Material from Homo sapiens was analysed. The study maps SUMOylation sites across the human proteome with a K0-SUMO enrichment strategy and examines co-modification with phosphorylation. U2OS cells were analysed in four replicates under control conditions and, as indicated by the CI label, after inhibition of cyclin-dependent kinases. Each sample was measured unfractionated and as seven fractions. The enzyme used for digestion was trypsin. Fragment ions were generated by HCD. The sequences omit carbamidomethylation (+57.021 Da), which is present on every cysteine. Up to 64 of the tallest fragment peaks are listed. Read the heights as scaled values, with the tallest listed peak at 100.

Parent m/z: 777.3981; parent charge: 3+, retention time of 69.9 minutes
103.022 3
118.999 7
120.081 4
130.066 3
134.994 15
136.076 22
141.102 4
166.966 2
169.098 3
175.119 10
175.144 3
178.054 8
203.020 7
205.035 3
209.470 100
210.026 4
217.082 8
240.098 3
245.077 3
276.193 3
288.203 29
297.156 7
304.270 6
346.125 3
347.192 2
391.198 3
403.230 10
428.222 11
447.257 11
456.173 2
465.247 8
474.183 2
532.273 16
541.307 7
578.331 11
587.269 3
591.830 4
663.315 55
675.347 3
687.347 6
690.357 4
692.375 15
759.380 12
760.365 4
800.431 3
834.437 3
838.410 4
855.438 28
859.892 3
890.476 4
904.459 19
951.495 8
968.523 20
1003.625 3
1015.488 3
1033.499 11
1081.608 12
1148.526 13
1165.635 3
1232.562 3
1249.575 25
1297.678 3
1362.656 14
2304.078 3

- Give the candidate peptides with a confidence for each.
  PAPAQLNYLLTDEQIMEDLR
Estimated probability: 99%

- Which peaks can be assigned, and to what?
  663.315 y5+; 288.203 y2+; 855.438 b8+; 1249.575 y10+; 136.076 immonium Y; 968.523 b9+; 904.459 y7+; 532.273 y4+; 692.375 b7+; 1362.656 y11+; 1148.526 y9+; 1081.608 b10+; 1033.499 y8+; 578.331 b6+; 175.119 y1+; 403.230 y3+; 465.247 b5+; 951.495 b9-NH3+; 217.082 internal-TD; 297.156 internal-PAQ; 687.347 internal-PAQLNY; 838.410 b8-NH3+; 141.102 a2+; 346.125 internal-TDE; 675.347 b7-NH3+; 1297.678 b12+; 169.098 b2+; 245.077 internal-DE; 1015.488 y8-H2O+; 1165.635 b11-NH3+; 391.198 internal-LNY; 474.183 internal-TDEQ

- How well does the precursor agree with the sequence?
  m/z (calc) = 777.3947; error = +4.3 ppm.

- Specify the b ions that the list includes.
  b2, b5, b6, b7, b8, b9, b10 and b12.

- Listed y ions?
  y1, y2, y3, y4, y5, y7, y8, y9, y10 and y11.

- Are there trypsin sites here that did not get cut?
  Zero.